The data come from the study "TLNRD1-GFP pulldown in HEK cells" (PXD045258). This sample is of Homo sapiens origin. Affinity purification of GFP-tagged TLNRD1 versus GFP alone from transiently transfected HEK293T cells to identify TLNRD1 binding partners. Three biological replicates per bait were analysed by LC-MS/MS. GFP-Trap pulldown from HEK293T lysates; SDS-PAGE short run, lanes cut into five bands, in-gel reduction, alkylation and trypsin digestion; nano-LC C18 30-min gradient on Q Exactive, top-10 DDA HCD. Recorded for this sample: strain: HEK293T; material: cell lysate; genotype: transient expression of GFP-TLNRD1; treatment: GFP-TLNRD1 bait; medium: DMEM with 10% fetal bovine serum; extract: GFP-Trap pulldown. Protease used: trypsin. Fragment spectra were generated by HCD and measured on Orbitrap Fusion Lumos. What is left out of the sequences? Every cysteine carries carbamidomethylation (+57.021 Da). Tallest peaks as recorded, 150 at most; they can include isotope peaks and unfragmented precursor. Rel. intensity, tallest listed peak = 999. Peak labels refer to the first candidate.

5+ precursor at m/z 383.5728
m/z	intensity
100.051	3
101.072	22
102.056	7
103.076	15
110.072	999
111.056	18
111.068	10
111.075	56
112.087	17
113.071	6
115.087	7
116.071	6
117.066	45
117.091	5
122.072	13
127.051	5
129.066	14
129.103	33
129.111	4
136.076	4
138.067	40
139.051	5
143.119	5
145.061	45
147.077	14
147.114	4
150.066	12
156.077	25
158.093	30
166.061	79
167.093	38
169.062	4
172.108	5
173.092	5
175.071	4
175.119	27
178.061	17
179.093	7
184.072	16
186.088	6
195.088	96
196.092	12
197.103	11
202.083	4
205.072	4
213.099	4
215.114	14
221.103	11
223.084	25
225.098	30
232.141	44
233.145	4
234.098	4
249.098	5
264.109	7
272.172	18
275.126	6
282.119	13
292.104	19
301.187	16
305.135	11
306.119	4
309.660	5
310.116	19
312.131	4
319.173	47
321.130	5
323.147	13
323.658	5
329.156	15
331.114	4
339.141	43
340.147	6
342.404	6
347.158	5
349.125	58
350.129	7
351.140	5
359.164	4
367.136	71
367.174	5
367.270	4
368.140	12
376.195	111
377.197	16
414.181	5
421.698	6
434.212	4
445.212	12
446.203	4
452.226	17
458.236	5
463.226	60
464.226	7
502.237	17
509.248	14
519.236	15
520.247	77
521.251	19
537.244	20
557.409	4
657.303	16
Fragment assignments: 175.119 = y1; 232.141 = y2; 319.173 = y3; 376.195 = y4; 463.226 = y5; 520.247 = y6; 657.303 = y7; 329.156 = y7^2; 421.698 = y9^2; 414.181 = y13^3; 166.061 = b1; 223.084 = b2; 310.116 = b3; 367.136 = b4; 184.072 = b4^2; 537.244 = b6; 158.093 = y1-NH3; 215.114 = y2-NH3; 359.164 = y4-NH3; 445.212 = y5-H2O; 446.203 = y5-NH3; 502.237 = y6-H2O; 205.072 = b2-H2O; 292.104 = b3-H2O; 349.125 = b4-H2O; 519.236 = b6-H2O; 138.067 = a1; 195.088 = a2; 282.119 = a3; 339.141 = a4; 509.248 = a6; 117.066 = internal-GS-CO; 127.051 = internal-GS-H2O; 145.061 = internal-GS; 147.077 = internal-SS-CO; 175.071 = internal-SS; 186.088 = internal-GQ; 197.103 = internal-HS-CO; 202.083 = internal-GSG; 225.098 = internal-HS; 312.131 = internal-HSS; 323.147 = internal-HGQ; 101.072 = immonium Q; 110.072 = immonium H; 112.087 = immonium R-NH3; 111.075 = immonium H M+1; 196.092 = a2 M+1; 233.145 = y2 M+1; 340.147 = a4 M+1; 350.129 = b4-H2O M+1; 368.140 = b4 M+1; 377.197 = y4 M+1; 464.226 = y5 M+1; 521.251 = y6 M+1
Interpretation: [+27.9949]-HGSGLGHSSSHGQHGSGSGR
Confidence in the match: 80%
Neutral mass: 1912.828 Da